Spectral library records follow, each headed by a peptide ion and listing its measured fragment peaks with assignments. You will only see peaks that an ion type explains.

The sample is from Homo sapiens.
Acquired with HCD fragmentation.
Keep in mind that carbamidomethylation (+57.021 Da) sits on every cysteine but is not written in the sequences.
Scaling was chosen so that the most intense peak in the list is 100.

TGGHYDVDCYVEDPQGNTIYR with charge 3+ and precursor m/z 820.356
133.043 8 [immonium C(cam)]; 136.076 47 [immonium Y]; 175.119 12 [y1+]; 226.118 10 [int PQ]; 245.077 3 [int ED]
325.162 5 [a4+]; 338.182 10 [y2+]; 353.157 9 [b4+]; 423.174 8 [b8++]; 451.266 5 [y3+]
466.234 8 [y8-NH3++]; 474.748 21 [y8++]; 516.219 11 [b5+]; 552.316 4 [y4+]; 613.233 4 [b6-H2O+]
631.247 12 [b6+]; 666.360 4 [y5+]; 702.320 5 [a7+]; 712.303 4 [b7-H2O+]; 723.378 26 [y6+]
730.315 12 [b7+]; 827.338 3 [b8-H2O+]; 834.411 6 [y7-NH3+]; 845.342 17 [b8+]; 851.436 11 [y7+]
930.480 5 [y8-H2O+]; 931.462 5 [y8-NH3+]; 948.489 100 [y8+]; 977.378 5 [a9+]; 1005.372 27 [b9+]
1063.514 10 [y9+]; 1140.433 5 [a10+]; 1168.434 14 [b10+]; 1192.560 20 [y10+]; 1291.633 5 [y11+]
1511.570 4 [b13+]
Chance of being right: 0.99